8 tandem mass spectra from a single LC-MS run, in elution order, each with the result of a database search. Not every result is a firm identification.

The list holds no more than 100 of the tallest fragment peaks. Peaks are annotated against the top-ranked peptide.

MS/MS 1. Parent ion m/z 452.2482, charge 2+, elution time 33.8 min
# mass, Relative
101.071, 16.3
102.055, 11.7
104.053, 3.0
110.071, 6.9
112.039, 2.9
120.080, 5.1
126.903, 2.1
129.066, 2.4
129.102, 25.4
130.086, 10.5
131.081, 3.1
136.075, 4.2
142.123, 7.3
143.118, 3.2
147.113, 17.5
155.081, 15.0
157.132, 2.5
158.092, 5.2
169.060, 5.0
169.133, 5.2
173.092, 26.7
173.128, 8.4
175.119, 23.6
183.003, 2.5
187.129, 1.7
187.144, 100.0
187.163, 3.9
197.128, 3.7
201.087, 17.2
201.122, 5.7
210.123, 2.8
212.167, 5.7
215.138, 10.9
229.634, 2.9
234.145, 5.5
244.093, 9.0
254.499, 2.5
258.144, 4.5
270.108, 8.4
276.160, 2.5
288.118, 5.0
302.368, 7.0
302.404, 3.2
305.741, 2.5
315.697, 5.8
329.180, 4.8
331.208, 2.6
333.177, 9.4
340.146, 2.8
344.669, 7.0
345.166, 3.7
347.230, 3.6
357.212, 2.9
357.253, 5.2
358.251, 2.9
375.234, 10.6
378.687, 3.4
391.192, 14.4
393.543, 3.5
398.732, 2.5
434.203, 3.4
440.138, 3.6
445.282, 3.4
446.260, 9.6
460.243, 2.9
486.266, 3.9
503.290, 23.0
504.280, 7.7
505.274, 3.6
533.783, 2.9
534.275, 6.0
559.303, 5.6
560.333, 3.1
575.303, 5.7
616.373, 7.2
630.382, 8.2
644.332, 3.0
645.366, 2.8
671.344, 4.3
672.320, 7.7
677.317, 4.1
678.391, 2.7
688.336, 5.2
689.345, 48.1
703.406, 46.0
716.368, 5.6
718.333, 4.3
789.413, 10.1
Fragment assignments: y6 at 703.406 | a2 at 173.092 | y1 at 175.119 | y4 at 503.290 | b2 at 201.087 | imm. Q at 101.071 | imm. E at 102.055 | y3 at 375.234 | b3-H2O at 270.108 | y5 at 616.373 | y1-NH3 at 158.092 | b3 at 288.118 | internal SLQ at 329.180 | y4-NH3 at 486.266
Candidate peptides:
#1 AESLQVTR (prob. 90%)

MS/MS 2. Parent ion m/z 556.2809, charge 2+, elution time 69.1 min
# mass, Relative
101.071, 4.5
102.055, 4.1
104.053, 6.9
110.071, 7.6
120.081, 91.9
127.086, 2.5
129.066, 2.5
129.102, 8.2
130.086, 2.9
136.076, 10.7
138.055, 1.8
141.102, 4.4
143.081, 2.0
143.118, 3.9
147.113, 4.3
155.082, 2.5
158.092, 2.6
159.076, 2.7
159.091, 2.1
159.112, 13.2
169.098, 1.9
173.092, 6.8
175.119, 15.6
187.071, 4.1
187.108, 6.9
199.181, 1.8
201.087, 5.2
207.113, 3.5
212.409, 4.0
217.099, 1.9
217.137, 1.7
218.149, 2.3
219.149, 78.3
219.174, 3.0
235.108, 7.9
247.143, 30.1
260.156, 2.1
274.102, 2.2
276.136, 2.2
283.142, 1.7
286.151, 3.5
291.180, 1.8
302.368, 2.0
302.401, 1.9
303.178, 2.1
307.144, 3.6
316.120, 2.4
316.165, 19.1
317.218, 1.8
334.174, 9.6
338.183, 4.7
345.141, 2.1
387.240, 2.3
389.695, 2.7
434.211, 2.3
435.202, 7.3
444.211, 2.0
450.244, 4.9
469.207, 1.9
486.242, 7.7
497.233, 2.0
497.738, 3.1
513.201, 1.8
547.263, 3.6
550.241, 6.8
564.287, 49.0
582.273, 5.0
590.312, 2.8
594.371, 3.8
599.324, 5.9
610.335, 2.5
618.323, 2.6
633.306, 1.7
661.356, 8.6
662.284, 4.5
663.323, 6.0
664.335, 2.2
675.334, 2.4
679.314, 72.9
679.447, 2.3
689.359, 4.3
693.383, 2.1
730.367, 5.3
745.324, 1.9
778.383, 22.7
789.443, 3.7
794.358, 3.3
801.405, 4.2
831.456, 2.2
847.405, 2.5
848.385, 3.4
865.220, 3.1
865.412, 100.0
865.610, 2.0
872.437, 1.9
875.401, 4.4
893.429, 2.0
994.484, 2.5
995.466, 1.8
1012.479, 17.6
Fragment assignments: y7 at 865.412 | imm. F at 120.081 | a2 at 219.149 | y5 at 679.314 | y4 at 564.287 | b2 at 247.143 | y6 at 778.383 | b3-H2O at 316.165 | y8 at 1012.479 | y1 at 175.119 | internal SV-CO at 159.112 | b3 at 334.174 | internal FS at 235.108 | internal SV at 187.108 | y3 at 450.244 | y5-NH3 at 662.284 | imm. Q at 101.071 | internal FS-CO at 207.113 | y2-NH3 at 286.151 | y7-NH3 at 848.385 | y8-H2O²⁺ at 497.738 | y6²⁺ at 389.695 | y1-NH3 at 158.092 | y7-H2O at 847.405 | internal FQ at 276.136 | y2 at 303.178 | internal FS-H2O at 217.099 | internal SV-H2O at 169.098
Candidate peptides:
#1 VFSVN[+0.9840]NFQR (prob. 99%)

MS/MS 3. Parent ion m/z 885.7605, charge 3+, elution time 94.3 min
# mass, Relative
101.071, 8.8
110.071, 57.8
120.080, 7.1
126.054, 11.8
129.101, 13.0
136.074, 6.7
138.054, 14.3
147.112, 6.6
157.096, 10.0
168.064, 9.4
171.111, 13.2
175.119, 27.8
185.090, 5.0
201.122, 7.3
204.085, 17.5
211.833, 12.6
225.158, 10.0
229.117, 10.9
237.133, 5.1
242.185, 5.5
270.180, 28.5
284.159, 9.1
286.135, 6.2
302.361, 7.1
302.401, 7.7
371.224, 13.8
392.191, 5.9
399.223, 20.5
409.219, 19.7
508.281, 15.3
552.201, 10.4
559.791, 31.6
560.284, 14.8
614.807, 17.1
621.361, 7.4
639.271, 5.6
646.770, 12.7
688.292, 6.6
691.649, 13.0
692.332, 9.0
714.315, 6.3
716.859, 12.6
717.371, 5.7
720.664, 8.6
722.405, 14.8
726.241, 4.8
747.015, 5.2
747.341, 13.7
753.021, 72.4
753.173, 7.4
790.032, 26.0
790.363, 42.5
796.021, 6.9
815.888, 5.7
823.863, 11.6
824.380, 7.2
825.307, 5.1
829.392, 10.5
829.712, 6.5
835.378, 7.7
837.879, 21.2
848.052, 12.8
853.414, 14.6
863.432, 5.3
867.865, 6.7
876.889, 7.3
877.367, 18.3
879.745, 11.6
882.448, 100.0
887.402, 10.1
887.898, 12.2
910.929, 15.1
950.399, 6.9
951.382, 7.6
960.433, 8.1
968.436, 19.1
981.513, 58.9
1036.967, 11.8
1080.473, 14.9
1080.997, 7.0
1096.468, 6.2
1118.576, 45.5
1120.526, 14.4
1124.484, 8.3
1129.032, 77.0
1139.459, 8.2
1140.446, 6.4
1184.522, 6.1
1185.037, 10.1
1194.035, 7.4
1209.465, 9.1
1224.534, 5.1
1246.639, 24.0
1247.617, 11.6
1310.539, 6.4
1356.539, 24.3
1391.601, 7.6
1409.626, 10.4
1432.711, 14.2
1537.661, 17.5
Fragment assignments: y7 at 882.448 | y19²⁺ at 1129.032 | y8 at 981.513 | imm. H at 110.071 | y9 at 1118.576 | y9²⁺ at 559.791 | b3 at 270.180 | y1 at 175.119 | y10 at 1246.639 | b15²⁺ at 837.879 | b4 at 399.223 | y3 at 409.219 | y16²⁺ at 968.436 | b14 at 1537.661 | y10-H2O²⁺ at 614.807 | y4 at 508.281 | y15²⁺ at 910.929 | y18²⁺ at 1080.473 | y6 at 722.405 | y9²⁺ isotope at 560.284 | y14²⁺ at 853.414 | y19-NH3²⁺ at 1120.526 | y12 at 1432.711 | a4 at 371.224 | b2 at 171.111 | internal GV-CO at 129.101 | y22³⁺ at 848.052 | b12-H2O²⁺ at 646.770 | y12²⁺ at 716.859 | b16²⁺ isotope at 887.898 | y17²⁺ at 1036.967 | precursor-H2O³⁺ at 879.745 | internal VE at 229.117 | b15-NH3²⁺ at 829.392 | b13 at 1409.626 | internal PSHDD at 552.201 | y20-NH3²⁺ at 1185.037 | b16²⁺ at 887.402 | internal GV at 157.096 | imm. Q at 101.071 | b10 at 1124.484 | b8 at 835.378 | b13-H2O at 1391.601 | y5 at 621.361 | internal VE-CO at 201.122 | imm. F at 120.080 | b9 at 950.399 | y20³⁺ at 796.021 | b12 at 1310.539 | internal GVE at 286.135 | a10 at 1096.468 | y20-H2O²⁺ at 1184.522 | y3-NH3 at 392.191 | y12²⁺ isotope at 717.371 | a3 at 242.185 | internal HV at 237.133 | internal PS at 185.090 | internal PSHDDC[+71.0371] at 726.241
Candidate peptides:
#1 LGVEPSHDDC[+71.0371]VSVQHVC[+57.0215]TIVSFR (prob. 90%)

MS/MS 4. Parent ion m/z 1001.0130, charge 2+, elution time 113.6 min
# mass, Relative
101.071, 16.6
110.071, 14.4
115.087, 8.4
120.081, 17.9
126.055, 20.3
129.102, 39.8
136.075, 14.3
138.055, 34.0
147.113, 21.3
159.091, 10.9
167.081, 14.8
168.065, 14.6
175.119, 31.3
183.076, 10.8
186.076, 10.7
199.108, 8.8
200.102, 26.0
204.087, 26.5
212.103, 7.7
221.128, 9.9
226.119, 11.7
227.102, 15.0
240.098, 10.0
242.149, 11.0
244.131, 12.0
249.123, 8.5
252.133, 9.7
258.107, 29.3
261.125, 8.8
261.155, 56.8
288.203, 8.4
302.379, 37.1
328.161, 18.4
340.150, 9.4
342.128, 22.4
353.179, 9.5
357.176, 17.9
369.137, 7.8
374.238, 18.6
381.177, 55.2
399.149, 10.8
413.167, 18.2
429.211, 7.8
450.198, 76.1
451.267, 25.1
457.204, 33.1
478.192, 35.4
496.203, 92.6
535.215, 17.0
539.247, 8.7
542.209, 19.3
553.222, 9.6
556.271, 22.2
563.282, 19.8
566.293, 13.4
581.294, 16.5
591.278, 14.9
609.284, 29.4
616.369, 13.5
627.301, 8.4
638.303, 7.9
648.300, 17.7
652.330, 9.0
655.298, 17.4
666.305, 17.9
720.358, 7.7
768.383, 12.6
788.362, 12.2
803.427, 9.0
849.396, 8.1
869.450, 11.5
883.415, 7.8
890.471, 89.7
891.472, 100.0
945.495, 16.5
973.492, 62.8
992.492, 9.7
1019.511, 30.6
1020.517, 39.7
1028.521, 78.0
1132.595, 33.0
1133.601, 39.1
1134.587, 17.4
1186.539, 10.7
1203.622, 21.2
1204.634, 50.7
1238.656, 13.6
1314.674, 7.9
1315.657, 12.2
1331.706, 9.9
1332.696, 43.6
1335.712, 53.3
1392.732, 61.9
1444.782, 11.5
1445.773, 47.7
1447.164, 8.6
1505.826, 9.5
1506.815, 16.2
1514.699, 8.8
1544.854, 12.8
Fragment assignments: y7 at 891.472 | y10 at 1204.634 | y12 at 1445.773 | y11 at 1332.696 | y8 at 1020.517 | y9 at 1133.601 | b4 at 457.204 | y1 at 175.119 | b2 at 200.102 | y3 at 451.267 | b5 at 556.271 | b3 at 328.161 | internal QEV at 357.176 | y9 isotope at 1134.587 | imm. Q at 101.071 | imm. Y at 136.075 | y4 at 566.293 | y13 at 1544.854 | y11-NH3 at 1315.657 | b2-NH3 at 183.076 | precursor-NH3²⁺ at 992.492 | b6-NH3 at 652.330 | b5-NH3 at 539.247 | y2 at 288.203 | y11-H2O at 1314.674 | a4 at 429.211
Candidate peptides:
#1 AQQEVLQALEPQ[+0.9840]VDYLR (prob. 50%)
#2 AQQEVLQ[+0.9840]ALEPQVDYLR (prob. 35%)
The doubt is over which residue is modified.

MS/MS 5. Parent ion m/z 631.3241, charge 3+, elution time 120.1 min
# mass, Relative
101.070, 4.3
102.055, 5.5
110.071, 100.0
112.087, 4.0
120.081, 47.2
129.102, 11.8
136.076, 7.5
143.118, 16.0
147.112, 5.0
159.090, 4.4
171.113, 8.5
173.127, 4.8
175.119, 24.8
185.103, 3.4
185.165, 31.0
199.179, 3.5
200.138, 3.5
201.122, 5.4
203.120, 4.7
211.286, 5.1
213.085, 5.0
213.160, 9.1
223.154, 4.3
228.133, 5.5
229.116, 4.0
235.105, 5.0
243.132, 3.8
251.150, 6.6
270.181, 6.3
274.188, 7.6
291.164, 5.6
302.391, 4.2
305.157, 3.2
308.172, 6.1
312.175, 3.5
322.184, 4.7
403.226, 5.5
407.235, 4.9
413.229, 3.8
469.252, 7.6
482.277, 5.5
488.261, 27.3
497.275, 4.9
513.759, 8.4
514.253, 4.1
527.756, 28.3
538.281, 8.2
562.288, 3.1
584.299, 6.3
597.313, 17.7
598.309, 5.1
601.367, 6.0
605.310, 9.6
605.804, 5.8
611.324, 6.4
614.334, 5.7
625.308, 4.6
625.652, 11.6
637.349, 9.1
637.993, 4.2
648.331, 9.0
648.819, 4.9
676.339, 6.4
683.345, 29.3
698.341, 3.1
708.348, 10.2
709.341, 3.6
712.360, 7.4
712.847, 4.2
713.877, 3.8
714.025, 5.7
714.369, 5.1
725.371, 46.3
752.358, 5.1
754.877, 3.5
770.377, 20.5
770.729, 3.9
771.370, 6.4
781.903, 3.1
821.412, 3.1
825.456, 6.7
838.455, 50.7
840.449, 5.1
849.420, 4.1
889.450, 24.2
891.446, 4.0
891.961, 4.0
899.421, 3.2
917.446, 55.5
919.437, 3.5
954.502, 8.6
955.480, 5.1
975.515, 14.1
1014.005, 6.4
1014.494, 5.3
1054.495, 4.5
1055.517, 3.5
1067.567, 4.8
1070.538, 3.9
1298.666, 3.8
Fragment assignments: none made
Candidate peptides: unidentified

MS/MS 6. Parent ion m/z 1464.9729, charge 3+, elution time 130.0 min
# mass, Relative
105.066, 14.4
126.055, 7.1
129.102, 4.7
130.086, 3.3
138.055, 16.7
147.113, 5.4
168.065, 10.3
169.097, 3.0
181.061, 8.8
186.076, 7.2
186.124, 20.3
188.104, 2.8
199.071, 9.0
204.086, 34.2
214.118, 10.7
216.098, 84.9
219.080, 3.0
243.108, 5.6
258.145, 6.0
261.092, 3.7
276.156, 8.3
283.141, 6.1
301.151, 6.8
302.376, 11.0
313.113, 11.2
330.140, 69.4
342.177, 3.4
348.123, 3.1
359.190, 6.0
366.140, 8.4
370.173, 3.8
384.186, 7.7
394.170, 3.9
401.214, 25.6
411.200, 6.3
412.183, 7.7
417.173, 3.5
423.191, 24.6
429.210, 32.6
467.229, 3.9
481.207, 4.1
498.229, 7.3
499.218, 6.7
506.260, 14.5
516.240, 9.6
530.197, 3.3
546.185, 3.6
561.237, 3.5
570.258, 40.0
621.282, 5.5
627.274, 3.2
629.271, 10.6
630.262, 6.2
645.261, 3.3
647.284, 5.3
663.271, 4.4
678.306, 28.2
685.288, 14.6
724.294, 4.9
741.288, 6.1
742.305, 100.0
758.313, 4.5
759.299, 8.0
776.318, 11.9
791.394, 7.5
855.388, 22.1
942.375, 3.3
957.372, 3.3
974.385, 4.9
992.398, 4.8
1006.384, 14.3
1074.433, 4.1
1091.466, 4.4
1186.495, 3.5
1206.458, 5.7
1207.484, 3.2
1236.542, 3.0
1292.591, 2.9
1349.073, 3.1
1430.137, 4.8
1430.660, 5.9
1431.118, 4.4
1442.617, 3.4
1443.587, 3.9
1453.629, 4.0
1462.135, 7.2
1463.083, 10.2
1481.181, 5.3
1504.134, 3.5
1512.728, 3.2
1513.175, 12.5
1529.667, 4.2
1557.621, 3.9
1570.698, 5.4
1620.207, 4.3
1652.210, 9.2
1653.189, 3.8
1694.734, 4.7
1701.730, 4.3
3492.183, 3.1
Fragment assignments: y6 at 742.305 | b2 at 216.098 | b3 at 330.140 | y4 at 570.258 | b4 at 429.210 | y6-CH4SO at 678.306 | a4 at 401.214 | y3 at 423.191 | y7 at 855.388 | internal NV-CO at 186.124 | y5 at 685.288 | y4-CH4SO at 506.260 | y8 at 1006.384 | b7 at 776.318 | b3-NH3 at 313.113 | internal NV at 214.118 | b6-H2O at 629.271 | b5 at 516.240 | b2-NH3 at 199.071 | y2 at 276.156 | b7-NH3 at 759.299 | b4-NH3 at 412.183 | y7-CH4SO at 791.394 | b5-H2O at 498.229 | y26²⁺ at 1462.135 | internal NVS at 301.151 | b5-NH3 at 499.218 | b4-H2O at 411.200 | b6-NH3 at 630.262 | internal NVS-H2O at 283.141 | y2-H2O at 258.145 | y3-CH4SO at 359.190 | y26-CH4SO²⁺ isotope at 1430.660 | y10 at 1206.458 | internal QN at 243.108 | y5-CH4SO at 621.282 | y1 at 147.113 | b6 at 647.284 | y6-H2O at 724.294 | b9-H2O at 974.385 | b9 at 992.398 | y26-CH4SO²⁺ at 1430.137 | y1-H2O at 129.102 | b7-H2O at 758.313 | b10 at 1091.466 | b10-NH3 at 1074.433 | y13 at 1557.621 | internal ME at 261.092 | y27-NH3²⁺ at 1504.134 | internal QNV at 342.177 | y1-NH3 at 130.086 | y8-CH4SO at 942.375 | internal SME at 348.123 | internal SM at 219.080 | a2 at 188.104
Candidate peptides:
#1 SQNVSMESEVYDTPENIVHGSGSQLFDHVAEC[+47.9847]LGDFM[+15.9949]EK (prob. 90%)

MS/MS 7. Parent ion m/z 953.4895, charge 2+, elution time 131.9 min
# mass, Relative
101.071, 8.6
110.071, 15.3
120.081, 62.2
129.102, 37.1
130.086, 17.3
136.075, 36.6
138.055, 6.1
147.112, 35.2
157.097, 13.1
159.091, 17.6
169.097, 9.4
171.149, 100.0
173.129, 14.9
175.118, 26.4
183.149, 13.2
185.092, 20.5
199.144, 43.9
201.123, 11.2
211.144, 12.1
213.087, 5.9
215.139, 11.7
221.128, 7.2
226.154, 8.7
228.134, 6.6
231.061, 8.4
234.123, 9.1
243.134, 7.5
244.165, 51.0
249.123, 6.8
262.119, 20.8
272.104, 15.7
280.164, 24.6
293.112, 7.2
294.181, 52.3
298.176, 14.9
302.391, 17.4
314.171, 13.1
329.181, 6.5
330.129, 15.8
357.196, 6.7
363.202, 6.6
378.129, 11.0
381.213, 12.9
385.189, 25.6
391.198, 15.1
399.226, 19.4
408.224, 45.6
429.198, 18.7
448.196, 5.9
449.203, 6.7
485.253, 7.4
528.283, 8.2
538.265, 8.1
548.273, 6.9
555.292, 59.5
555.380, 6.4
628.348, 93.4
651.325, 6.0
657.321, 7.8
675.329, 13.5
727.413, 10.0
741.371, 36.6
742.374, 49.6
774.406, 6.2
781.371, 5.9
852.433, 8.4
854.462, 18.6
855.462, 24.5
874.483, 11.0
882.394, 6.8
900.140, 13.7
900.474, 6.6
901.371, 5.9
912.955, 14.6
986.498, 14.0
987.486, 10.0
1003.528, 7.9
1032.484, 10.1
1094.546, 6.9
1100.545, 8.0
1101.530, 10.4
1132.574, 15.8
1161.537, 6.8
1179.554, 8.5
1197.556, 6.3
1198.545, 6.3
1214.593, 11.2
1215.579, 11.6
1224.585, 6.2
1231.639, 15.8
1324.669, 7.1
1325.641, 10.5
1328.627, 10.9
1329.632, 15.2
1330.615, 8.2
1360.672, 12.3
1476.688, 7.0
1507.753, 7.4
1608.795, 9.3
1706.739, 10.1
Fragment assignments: y5 at 628.348 | imm. F at 120.081 | y2 at 244.165 | y1-H2O at 129.102 | y1 at 147.112 | internal PC[+71.0371]I at 385.189 | b3-H2O at 280.164 | b2 at 185.092 | b4 at 399.226 | y1-NH3 at 130.086 | y9 at 1132.574 | y10 at 1231.639 | b3 at 298.176 | y8-NH3 at 986.498 | b6 at 675.329 | a2 at 157.097 | b4-H2O at 381.213 | y11 at 1360.672 | y7 at 874.483 | b9 at 1032.484 | y6 at 727.413 | y8-NH3 isotope at 987.486 | y13 at 1608.795 | y2-H2O at 226.154 | b10 at 1179.554 | y14-H2O²⁺ at 852.433 | b5-H2O at 528.283 | y8 at 1003.528 | b6-H2O at 657.321 | y12 at 1507.753 | b10-H2O at 1161.537 | b7 at 774.406
Candidate peptides:
#1 SPITFEVEEFVPC[+71.0371]IPK (prob. 70%)

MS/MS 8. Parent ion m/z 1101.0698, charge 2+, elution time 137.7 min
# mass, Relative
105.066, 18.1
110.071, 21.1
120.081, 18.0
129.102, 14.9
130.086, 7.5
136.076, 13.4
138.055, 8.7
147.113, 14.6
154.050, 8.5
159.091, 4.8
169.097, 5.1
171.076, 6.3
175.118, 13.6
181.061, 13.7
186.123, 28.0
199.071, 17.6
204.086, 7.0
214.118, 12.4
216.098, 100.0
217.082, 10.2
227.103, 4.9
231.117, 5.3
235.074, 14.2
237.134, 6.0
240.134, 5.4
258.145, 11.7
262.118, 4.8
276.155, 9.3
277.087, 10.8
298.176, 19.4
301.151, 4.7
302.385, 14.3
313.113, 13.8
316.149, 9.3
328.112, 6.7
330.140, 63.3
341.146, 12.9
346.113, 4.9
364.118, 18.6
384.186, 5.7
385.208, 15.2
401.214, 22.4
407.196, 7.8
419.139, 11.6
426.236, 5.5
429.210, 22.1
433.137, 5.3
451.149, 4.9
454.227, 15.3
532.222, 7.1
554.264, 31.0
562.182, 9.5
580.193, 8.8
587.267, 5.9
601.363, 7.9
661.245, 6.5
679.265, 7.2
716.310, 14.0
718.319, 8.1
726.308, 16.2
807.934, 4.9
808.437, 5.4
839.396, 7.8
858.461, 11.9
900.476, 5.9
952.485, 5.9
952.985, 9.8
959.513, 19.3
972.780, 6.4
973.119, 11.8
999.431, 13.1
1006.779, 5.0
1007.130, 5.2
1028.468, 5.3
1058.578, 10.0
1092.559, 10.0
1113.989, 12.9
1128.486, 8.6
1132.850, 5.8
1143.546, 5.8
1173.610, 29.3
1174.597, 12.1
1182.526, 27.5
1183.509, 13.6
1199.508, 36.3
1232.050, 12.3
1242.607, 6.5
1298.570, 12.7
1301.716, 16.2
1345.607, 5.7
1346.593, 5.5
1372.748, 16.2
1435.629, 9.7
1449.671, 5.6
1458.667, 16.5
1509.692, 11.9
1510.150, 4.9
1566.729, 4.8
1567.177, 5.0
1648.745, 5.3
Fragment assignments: y11 at 1173.610 | b3 at 298.176 | y9 at 959.513 | y13 at 1372.748 | y12 at 1301.716 | b5-H2O at 454.227 | b4 at 385.208 | b7 at 716.310 | y1 at 175.118 | y11 isotope at 1174.597 | y8 at 858.461 | y10 at 1058.578 | precursor-NH3²⁺ at 1092.559 | y18²⁺ isotope at 952.985 | y5 at 601.363 | b12 at 1242.607 | y18²⁺ at 952.485 | b6 at 587.267 | b11 at 1143.546 | y15²⁺ isotope at 808.437 | y15²⁺ at 807.934
Candidate peptides:
#1 [+27.9949]-GLVSSDELAKDVTGAEALLER (prob. 85%)

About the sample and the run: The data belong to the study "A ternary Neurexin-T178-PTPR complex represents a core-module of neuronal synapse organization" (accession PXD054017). The study's record names Mus musculus and Rattus norvegicus. The sample: material: brain membrane fraction; treatment: none (input membranes); method: Q Exactive HF-X, HCD top25. Digestion: trypsin. Peptide fragmentation: HCD.